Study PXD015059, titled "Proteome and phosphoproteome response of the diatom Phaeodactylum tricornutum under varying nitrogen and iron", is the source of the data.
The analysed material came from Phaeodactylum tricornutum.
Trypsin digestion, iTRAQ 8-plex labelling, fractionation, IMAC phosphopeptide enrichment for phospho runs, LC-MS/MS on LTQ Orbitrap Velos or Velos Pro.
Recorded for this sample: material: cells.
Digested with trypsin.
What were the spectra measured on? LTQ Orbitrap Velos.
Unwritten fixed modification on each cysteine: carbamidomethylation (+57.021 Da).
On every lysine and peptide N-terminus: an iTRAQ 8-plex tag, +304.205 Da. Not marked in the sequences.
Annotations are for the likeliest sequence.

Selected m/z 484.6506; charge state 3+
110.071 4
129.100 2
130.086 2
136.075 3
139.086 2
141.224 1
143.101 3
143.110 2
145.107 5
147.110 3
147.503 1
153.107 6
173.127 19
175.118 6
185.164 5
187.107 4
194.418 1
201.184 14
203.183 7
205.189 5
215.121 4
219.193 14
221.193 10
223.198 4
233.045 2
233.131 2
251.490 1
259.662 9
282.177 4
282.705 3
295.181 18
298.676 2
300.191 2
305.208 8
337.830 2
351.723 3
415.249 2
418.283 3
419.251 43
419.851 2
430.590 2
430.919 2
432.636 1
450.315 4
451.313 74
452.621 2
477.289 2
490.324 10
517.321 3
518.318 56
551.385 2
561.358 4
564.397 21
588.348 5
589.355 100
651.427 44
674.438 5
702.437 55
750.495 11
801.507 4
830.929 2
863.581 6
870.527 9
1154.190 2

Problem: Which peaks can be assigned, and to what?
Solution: 589.36 [b3], 451.31 [y1], 518.32 [b2], 702.44 [b4], 651.43 [y3], 419.25 [b1], 564.40 [y2], 750.50 [y4], 490.32 [a2], 870.53 [b6-H2O], 305.21 [whole tag], 863.58 [y5], 801.51 [b5], 282.18 [int(LVS-H2O)], 187.11 [int(VS)], 561.36 [a3], 282.71 [y2 2+], 300.19 [int(LVS)]

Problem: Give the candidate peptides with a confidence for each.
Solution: NVALVSIK - very strong, 99%

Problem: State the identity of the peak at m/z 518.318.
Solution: Ion: b2. m/z: 518.318. Corresponds to the first 2 residues (NV), charge 1+.

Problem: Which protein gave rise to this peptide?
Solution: AP-2 complex subunit alpha (AP1alpha, B7FY75), residues 1009 to 1016.